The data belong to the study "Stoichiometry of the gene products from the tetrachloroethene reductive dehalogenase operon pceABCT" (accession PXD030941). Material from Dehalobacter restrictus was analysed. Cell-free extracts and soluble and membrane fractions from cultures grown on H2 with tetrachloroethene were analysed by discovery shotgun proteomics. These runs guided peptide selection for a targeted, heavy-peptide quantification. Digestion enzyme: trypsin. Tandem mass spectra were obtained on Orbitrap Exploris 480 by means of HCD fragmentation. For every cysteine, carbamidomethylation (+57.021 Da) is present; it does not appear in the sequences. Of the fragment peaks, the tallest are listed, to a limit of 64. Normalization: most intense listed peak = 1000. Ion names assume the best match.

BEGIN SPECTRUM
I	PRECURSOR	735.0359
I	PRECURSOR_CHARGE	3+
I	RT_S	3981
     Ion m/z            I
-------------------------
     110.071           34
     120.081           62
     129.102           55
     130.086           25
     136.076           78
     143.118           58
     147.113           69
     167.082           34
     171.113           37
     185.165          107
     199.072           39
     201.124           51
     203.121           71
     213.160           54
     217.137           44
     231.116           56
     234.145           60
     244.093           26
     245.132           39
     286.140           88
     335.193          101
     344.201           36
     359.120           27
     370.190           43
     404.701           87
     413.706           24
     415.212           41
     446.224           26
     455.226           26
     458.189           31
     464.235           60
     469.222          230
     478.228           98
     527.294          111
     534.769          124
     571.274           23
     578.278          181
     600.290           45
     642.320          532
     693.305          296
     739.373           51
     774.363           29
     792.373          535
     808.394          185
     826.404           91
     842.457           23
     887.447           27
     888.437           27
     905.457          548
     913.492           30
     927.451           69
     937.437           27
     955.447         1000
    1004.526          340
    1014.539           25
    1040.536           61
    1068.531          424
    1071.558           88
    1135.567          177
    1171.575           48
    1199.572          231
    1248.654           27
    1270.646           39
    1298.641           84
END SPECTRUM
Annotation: 147.11 -> y1 +K, 234.15 -> y2 +S, 335.19 -> y3 +T, 464.24 -> y4 +E, 578.28 -> y5 +N, 693.31 -> y6 +D, 792.37 -> y7 +V, 905.46 -> y8 +I, 1004.53 -> y9 +V, 1135.57 -> y10 +M, 1248.65 -> y11 +I, 527.29 -> b5, 642.32 -> b6 +D, 739.37 -> b7 +P, 370.19 -> b7++, 826.40 -> b8 +S, 413.71 -> b8++, 955.45 -> b9 +E, 478.23 -> b9++, 1068.53 -> b10 +I, 534.77 -> b10++, 1199.57 -> b11 +M, 600.29 -> b11++, 1298.64 -> b12 +V, 129.10 -> y1-H2O, 130.09 -> y1-NH3, 446.22 -> y4-H2O, 774.36 -> y7-H2O, 887.45 -> y8-H2O, 888.44 -> y8-NH3, 808.39 -> b8-H2O, 404.70 -> b8-H2O++, 937.44 -> b9-H2O, 469.22 -> b9-H2O++, 927.45 -> a9, 1040.54 -> a10, 1171.58 -> a11, 1270.65 -> a12, 185.17 -> int VI-CO, 203.12 -> int MV-CO, 213.16 -> int VI, 217.14 -> int IM-CO, 231.12 -> int MV, 244.09 -> int NE, 245.13 -> int IM, 344.20 -> int IMV, 359.12 -> int DNE, 458.19 -> int VDNE
Best match: RALADDPSEIMVIVDNETSK - near certain, 99%
Chemical formula: C92H155N25O35S | Calculated monoisotopic mass: 2202.0838 Da | Error: +0.9 ppm | From protein: Preprotein translocase subunit TatB (GQ588_14790, A0A857DN45) | Location: 20-39 | Order not fixed by the main ion series: R1-D5